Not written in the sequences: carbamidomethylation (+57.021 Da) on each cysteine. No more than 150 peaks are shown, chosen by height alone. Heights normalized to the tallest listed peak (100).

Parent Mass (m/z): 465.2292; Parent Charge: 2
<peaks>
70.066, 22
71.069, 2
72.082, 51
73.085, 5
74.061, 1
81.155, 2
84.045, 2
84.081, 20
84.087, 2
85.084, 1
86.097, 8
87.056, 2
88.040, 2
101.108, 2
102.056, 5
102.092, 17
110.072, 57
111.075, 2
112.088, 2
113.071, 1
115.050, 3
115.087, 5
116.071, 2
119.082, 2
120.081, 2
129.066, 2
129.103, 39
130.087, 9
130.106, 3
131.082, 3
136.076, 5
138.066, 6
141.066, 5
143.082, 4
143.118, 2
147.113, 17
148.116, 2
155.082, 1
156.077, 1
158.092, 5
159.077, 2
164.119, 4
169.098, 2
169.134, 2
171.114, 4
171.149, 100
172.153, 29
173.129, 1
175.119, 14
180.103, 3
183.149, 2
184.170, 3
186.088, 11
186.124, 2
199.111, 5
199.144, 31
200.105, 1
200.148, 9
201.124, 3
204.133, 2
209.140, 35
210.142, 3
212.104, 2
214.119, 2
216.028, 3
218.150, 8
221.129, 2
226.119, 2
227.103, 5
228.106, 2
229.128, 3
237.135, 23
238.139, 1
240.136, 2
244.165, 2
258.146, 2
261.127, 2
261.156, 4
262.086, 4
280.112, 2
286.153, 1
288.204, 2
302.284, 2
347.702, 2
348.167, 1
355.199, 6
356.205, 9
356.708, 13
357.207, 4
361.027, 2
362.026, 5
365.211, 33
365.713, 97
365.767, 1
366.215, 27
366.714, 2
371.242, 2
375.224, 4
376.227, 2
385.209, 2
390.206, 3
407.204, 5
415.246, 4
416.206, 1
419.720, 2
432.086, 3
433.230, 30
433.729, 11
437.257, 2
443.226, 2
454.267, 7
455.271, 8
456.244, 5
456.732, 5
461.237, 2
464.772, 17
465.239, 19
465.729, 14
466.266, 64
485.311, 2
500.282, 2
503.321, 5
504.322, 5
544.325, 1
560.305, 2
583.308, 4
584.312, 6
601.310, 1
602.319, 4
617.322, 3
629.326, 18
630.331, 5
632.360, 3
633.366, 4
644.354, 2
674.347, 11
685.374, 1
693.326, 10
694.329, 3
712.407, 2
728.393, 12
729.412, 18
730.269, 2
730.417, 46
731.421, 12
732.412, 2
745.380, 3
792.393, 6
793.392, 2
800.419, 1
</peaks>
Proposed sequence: HVEEM[+15.9949]IR
How sure: strong
Theoretical neutral mass: 928.4437 Da
Precursor error: +0.2 ppm
Intensity explained: 25%
Cleavages seen: 4 of 6
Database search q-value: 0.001
Source protein: Citrate synthase (Esi_0292_0040, D8LKC6)
Position in protein: 146-152
Precursor neutral mass: 928.444 Da
Annotated peaks: 72.082 = immonium V | 73.085 = immonium V 13C | 84.045 = immonium E-H2O | 86.097 = immonium L/I | 102.056 = immonium E | 110.072 = immonium H | 111.075 = immonium H 13C | 112.088 = immonium R-NH3 | 158.092 = y1-NH3 | 175.119 = y1 | 209.140 = a2 | 210.142 = a2 13C | 237.135 = b2 | 238.139 = b2 13C | 288.204 = y2 | 348.167 = b3-H2O | 371.242 = y3-CH4SO | 433.230 = prec-CH4SO++ | 433.729 = prec-CH4SO++ 13C | 500.282 = y4-CH4SO | 629.326 = y5-CH4SO | 630.331 = y5-CH4SO 13C | 693.326 = y5 | 694.329 = y5 13C | 728.393 = y6-CH4SO | 792.393 = y6 | 793.392 = y6 13C
Another precursor seems to contribute: VVPEKVEK, 2+, precursor 464.28. Ions: 147.113 = y1 | 199.144 = b2 | 375.224 = y3 | 503.321 = y4 | 632.360 = y5 | 729.412 = y6

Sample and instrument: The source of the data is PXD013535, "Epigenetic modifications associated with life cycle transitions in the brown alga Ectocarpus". The analysed material came from Ectocarpus siliculosus. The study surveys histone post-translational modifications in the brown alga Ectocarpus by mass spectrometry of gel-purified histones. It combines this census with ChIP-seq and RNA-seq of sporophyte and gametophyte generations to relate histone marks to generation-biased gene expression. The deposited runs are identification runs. Sample details: strain: Ec32; material: histones from isolated nuclei; extract: acid-extracted histones, SDS-PAGE gel band, protease digest. The protein sample was treated with trypsin for digestion. The fragmentation method was HCD, and the measurements were made on Q Exactive HF-X.